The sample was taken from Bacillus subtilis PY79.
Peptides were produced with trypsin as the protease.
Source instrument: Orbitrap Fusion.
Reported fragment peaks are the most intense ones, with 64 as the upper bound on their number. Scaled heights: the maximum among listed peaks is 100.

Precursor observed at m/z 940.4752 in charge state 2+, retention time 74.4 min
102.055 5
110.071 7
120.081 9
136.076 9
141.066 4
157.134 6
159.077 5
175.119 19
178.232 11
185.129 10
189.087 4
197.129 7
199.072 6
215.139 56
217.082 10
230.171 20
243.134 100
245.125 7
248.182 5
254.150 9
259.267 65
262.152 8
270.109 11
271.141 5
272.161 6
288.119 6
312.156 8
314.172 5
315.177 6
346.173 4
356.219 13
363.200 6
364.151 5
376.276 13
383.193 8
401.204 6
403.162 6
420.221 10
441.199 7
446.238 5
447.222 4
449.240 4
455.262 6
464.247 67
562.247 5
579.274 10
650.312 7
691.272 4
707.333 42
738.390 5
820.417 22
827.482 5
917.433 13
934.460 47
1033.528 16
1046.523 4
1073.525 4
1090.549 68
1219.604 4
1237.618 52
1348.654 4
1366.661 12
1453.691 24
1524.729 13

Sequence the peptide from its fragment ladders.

Precursor neutral mass is 1878.936 Da (m/z 940.4752, charge state 2+).

y ladder as read from the C-terminus, with water plus a proton (19.018) as the base:
y1 175.119: +156.101 = R
y2 262.152: +87.033 = S
y3 363.200: +101.048 = T
y4 464.247: +101.047 = T
y5 579.274: +115.027 = D
y6 650.312: +71.038 = A
y7 707.333: +57.021 = G
y8 820.417: +113.084 = L/I
y9 934.460: +114.043 = N
y10 1033.528: +99.068 = V
y11 1090.549: +57.021 = G
y12 1237.618: +147.069 = F
y13 1366.661: +129.043 = E
y14 1453.691: +87.030 = S
y15 1524.729: +71.038 = A
From the end of the y ladder to the whole peptide (MH+): 355.21 = residues left unassigned

b ions: N-terminus first, starting mass one proton (1.007):
b2 243.134: +242.127 = a gap (could be E + L/I, in either order)
b3 356.219: +113.085 = L/I

Reading, N- to C-terminus: <gap 242.127>LASEFGVNLGADTTSR (unresolved stretches are given as masses). Leu and Ile weigh the same, so both are written L.

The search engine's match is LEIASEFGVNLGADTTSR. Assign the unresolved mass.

Gap 242.127 -> LE (242.127)
Its calculated mass is 1878.932 Da, and the precursor gives 1878.936.

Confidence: 99%
Ion assignments: 102.055 = E immonium; 120.081 = F immonium; 141.066 = internal-AS-H2O; 157.134 = internal-IA-CO; 159.077 = internal-AS; 175.119 = y1; 185.129 = internal-IA; 189.087 = internal-TS; 199.072 = internal-SE-H2O; 215.139 = a2; 217.082 = internal-SE; 243.134 = b2; 245.125 = y2-NH3; 254.150 = internal-IAS-H2O; 262.152 = y2; 270.109 = internal-ASE-H2O; 271.141 = internal-GVN; 272.161 = internal-IAS; 288.119 = internal-ASE; 314.172 = internal-EIA; 346.173 = y3-NH3; 356.219 = b3; 363.200 = y3; 364.151 = internal-SEF; 401.204 = internal-EIAS; 446.238 = y4-H2O; 447.222 = y4-NH3; 464.247 = y4; 562.247 = y5-NH3; 579.274 = y5; 650.312 = y6; 707.333 = y7; 820.417 = y8; 917.433 = y9-NH3; 934.460 = y9; 1033.528 = y10; 1073.525 = y11-NH3; 1090.549 = y11; 1219.604 = y12-H2O; 1237.618 = y12; 1348.654 = y13-H2O; 1366.661 = y13; 1453.691 = y14; 1524.729 = y15